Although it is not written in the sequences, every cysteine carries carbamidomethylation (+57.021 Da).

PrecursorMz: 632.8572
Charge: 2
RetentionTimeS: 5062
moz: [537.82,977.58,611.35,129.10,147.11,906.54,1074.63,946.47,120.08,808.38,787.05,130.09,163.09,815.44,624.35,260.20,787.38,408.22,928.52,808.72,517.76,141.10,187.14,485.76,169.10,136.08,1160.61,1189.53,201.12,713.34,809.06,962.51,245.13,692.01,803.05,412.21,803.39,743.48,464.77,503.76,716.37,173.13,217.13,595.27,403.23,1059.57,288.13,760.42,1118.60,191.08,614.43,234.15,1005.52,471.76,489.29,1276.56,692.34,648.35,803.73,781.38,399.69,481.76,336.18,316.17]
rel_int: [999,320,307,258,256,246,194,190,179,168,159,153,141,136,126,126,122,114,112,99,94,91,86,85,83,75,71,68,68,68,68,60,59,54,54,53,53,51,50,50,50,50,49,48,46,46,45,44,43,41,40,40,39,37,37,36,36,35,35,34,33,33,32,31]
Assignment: (+43.01)-FPAYERVVLK - 85%
Formula: C60H93N15O15 | Error: +1.8 ppm | From protein: Tight junction protein ZO-1-like isoform X1 (LOC113499368, A0A7E5W4N3) | Location: 676-685 | Precursor neutral mass: 1263.700 Da
Peak annotations:
| m/z | ion |
|---|---|
| 147.11 | y1 |
| 260.20 | y2 |
| 614.43 | y5 |
| 743.48 | y6 |
| 906.54 | y7 |
| 977.58 | y8 |
| 489.29 | y8^2+ |
| 1074.63 | y9 |
| 537.82 | y9^2+ |
| 191.08 | b1 |
| 288.13 | b2 |
| 1005.52 | b8 |
| 1118.60 | b9 |
| 129.10 | y1-H2O |
| 130.09 | y1-NH3 |
| 163.09 | a1 |
| 624.35 | parent-NH3^2+ |
| 141.10 | int. PA-CO |
| 169.10 | int. PA |
| 716.37 | int. PAYERV |
| 120.08 | imm. F |
| 136.08 | imm. Y |

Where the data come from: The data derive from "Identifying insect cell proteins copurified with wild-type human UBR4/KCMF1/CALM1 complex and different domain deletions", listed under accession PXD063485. The origin of the sample is Trichoplusia ni. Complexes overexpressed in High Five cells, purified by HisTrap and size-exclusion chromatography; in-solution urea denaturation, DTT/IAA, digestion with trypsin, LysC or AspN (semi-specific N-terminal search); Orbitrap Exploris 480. Protease for the digest: trypsin. MS/MS on Orbitrap Exploris 480, fragmentation by HCD.